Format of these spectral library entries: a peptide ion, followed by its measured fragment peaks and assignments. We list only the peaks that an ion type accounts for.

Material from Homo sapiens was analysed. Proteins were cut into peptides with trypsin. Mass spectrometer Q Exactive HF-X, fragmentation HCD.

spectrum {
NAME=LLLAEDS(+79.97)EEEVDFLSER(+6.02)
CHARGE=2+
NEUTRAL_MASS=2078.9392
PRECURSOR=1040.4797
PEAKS
201.087;6 AE internal
227.176;100 b2
298.213;12 LLA internal
310.181;7 y2
314.172;15 LAE internal
340.259;35 b3
383.300;5 a4
397.215;49 y3
411.296;10 b4
427.255;9 LLAE internal
429.198;5 LAED internal
510.297;28 y4
512.343;4 a5
540.340;5 b5
657.368;54 y5
721.826;4 y12-98^2
772.396;69 y6
786.345;6 y13-98^2
804.358;4 b7-18
821.866;7 y14-98^2
871.469;35 y7
878.406;9 y15-98^2
982.477;11 b9-98
1000.506;48 y8
1111.524;9 b10-98
1129.550;41 y9
1258.594;16 y10
1327.611;27 y11-98
1425.588;18 y11
1442.640;69 y12-98
1540.627;12 y12
1571.689;35 y13-98
1642.720;48 y14-98
1651.653;18 y13-18
1740.693;19 y14
}
ID confidence: 99%

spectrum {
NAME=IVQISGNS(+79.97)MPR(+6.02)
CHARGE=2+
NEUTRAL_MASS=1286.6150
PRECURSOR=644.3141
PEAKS
201.124;2 IS internal
213.160;30 b2
214.155;18 QI-28 internal
228.135;15 VQ internal
242.151;6 QI internal
261.164;4 y2-17
278.192;31 y2
341.218;51 b3
368.678;5 y7-98^2
409.232;11 y3
417.668;8 y7^2
454.304;3 b4
478.255;11 y4-98
529.235;10 y9-18^2
592.294;10 y5-98
649.317;32 y6-98
736.350;100 y7-98
747.293;13 y6
834.327;38 y7
849.435;55 y8-98
947.410;24 y8
977.493;25 y9-98
1058.446;19 y9-17
1076.557;4 y10-98
}
ID confidence: 99%